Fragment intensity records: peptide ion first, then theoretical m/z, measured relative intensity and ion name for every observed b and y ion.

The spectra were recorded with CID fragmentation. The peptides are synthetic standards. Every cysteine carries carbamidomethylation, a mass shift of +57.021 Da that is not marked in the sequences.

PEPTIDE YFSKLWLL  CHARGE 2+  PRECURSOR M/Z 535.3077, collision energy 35
245.19	12	y2+
311.14	37	b2+
398.17	4	b3+
413.22	3	b6++
431.27	8	y3+
453.78	4	y7++
469.76	34	b7++
526.27	100	b4+
544.35	2	y4+
639.35	5	b5+
672.44	5	y5+
759.48	100	y6+
825.43	15	b6+
906.54	5	y7+
938.51	27	b7+

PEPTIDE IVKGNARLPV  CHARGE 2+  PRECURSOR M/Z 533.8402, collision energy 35
213.16	2	b2+
215.14	9	y2+
328.22	2	y3+
341.25	2	b3+
363.72	1	y7++
370.23	1	b7++
398.28	7	b4+
426.77	3	b8++
427.76	100	y8++
475.30	34	b9++
477.30	17	y9++
484.32	18	y4+
512.32	17	b5+
555.36	5	y5+
669.40	6	y6+
726.43	46	y7+
739.46	5	b7+
852.54	9	b8+
854.52	20	y8+
949.59	2	b9+

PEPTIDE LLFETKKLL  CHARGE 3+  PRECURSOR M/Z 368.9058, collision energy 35
227.18	14	b2+
301.72	18	y5++
374.24	1	b3+
430.77	3	b7++
439.77	100	y7++
496.31	62	y8++
503.29	3	b4+
602.42	1	y5+

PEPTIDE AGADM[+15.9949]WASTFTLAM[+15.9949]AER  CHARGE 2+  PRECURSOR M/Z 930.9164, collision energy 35
304.16	4	y2+
315.13	3	b4+
375.20	14	y3+
462.17	4	b5+
522.23	19	y4+
528.26	3	y9++
571.78	3	y10++
593.27	39	y5+
607.30	6	y11++
648.24	17	b6+
700.34	10	y12++
706.36	25	y6+
719.28	38	b7+
773.86	19	y13++
806.31	19	b8+
807.40	53	y7+
831.37	10	y14++
866.89	35	y15++
895.40	15	y16++
907.36	18	b9+
954.47	58	y8+
1054.43	11	b10+
1055.52	68	y9+
1142.55	100	y10+
1155.48	6	b11+
1213.59	68	y11+
1268.56	15	b12+
1339.60	6	b13+
1399.67	25	y12+
1486.63	10	b14+
1546.70	4	y13+
1557.67	4	b15+
1686.71	10	b16+

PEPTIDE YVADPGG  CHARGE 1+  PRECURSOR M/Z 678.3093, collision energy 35
230.11	53	y3+
263.14	21	b2+
334.18	5	b3+
345.14	17	y4+
416.18	13	y5+
449.20	100	b4+
546.26	11	b5+
603.28	16	b6+

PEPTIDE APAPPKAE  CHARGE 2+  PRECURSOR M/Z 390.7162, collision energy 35
148.06	2	y1+
169.10	48	b2+
219.10	2	y2+
222.63	1	y4++
240.13	47	b3+
271.15	10	y5++
306.67	44	y6++
317.19	1	b7++
337.19	4	b4+
347.19	7	y3+
355.20	95	y7++
444.25	23	y4+
541.30	100	y5+
562.33	3	b6+
612.34	75	y6+
633.37	3	b7+
709.39	2	y7+

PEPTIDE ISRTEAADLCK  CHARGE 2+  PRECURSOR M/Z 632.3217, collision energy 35
307.14	21	y2+
329.68	2	b6++
357.22	3	b3+
420.23	42	y3+
422.71	5	b8++
458.27	2	b4+
479.25	2	b9++
532.26	3	y9++
535.25	7	y4+
559.27	4	b10++
575.78	6	y10++
587.31	24	b5+
606.29	6	y5+
658.35	5	b6+
677.33	10	y6+
729.39	11	b7+
806.37	2	y7+
844.42	100	b8+
907.42	7	y8+
957.50	41	b9+
1117.53	22	b10+